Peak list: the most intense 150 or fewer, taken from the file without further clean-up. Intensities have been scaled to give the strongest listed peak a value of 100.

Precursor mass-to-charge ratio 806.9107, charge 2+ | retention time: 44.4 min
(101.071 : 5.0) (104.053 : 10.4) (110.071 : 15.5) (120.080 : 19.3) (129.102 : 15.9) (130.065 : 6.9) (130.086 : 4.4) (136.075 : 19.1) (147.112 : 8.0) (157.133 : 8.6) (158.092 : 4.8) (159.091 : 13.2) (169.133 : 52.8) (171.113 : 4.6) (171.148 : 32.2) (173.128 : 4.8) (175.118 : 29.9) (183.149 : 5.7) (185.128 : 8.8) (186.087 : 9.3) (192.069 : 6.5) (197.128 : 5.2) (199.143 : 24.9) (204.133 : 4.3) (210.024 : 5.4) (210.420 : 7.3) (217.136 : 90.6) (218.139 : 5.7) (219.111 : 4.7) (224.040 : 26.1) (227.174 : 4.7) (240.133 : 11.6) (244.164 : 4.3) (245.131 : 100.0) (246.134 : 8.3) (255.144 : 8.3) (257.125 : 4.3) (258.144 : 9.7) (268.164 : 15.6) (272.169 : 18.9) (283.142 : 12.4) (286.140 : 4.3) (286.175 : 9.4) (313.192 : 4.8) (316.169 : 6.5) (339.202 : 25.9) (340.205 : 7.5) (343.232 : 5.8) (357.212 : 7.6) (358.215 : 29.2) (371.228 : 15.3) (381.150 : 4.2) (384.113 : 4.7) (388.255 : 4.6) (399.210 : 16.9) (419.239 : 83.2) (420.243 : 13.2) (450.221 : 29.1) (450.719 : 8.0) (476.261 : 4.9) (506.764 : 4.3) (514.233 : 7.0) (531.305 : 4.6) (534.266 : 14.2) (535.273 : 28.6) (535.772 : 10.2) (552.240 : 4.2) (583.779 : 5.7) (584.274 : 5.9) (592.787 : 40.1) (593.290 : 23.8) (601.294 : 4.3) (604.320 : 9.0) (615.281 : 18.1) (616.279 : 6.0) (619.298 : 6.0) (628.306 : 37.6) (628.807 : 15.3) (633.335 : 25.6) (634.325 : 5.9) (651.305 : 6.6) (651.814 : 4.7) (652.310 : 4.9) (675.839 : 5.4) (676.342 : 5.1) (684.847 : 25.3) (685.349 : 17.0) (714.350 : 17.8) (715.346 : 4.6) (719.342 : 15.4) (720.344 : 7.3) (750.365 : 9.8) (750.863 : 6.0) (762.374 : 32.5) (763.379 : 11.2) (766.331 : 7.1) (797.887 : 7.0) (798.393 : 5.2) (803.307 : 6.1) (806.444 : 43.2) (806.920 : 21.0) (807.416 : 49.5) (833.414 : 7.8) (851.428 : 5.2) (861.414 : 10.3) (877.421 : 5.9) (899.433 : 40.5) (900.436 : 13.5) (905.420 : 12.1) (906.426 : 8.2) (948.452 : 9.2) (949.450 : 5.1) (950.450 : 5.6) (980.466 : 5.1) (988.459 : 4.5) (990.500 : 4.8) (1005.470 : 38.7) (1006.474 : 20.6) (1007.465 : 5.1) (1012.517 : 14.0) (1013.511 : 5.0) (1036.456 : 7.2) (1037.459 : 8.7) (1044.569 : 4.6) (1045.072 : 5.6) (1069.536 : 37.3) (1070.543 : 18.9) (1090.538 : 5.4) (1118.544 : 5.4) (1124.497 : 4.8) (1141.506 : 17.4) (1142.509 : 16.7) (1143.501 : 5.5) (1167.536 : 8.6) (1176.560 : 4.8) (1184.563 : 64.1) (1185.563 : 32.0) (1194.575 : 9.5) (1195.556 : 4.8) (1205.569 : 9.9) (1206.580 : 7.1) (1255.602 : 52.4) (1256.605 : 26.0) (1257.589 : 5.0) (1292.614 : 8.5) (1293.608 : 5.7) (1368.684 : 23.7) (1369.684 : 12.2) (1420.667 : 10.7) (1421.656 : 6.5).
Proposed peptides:
1) LMLAN[Deamidated]GLHEVDFPR - high
Elemental formula: C72H113N19O21S; Intensity explained: 55%; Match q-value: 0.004; Precursor neutral mass: 1611.807 Da
Annotated peaks: imm. M at 104.05; imm. H at 110.07; imm. F at 120.08; int. LA-CO at 157.13; y1-NH3+ at 158.09; int. GL at 171.11; y1+ at 175.12; int. LA at 185.13; a2+ at 217.14; a2+ isotope at 218.14; b2+ at 245.13; b2+ isotope at 246.13; y2-NH3+ at 255.14; y2+ at 272.17; int. N[Deamidated]GL at 286.14; int. MLA at 316.17; b3+ at 358.22; y3+ at 419.24; y3+ isotope at 420.24; y7++ at 450.22; y7++ isotope at 450.72; y8++ at 506.76; y4+ at 534.27; y9++ at 535.27; y9++ isotope at 535.77; y10-H2O++ at 583.78; b6-NH3+ at 584.27; y10++ at 592.79; y10++ isotope at 593.29; b6+ at 601.29; y11-H2O++ at 619.30; y11++ at 628.31; y11++ isotope at 628.81; y5+ at 633.34; y12-H2O++ at 675.84; y12-H2O++ isotope at 676.34; y12++ at 684.85; y12++ isotope at 685.35; y13++ at 750.37; y13++ isotope at 750.86; y6+ at 762.37; y6+ isotope at 763.38; y7+ at 899.43; y7+ isotope at 900.44; y8+ at 1012.52; y8+ isotope at 1013.51; y9+ at 1069.54; y9+ isotope at 1070.54; y10-NH3+ at 1167.54; b11-H2O+ at 1176.56; y10+ at 1184.56; y10+ isotope at 1185.56; b11+ at 1194.58; y11+ at 1255.60; y11+ isotope at 1256.61; y12+ at 1368.68; y12+ isotope at 1369.68

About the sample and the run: Enzyme: trypsin. These spectra were measured on Q Exactive HF.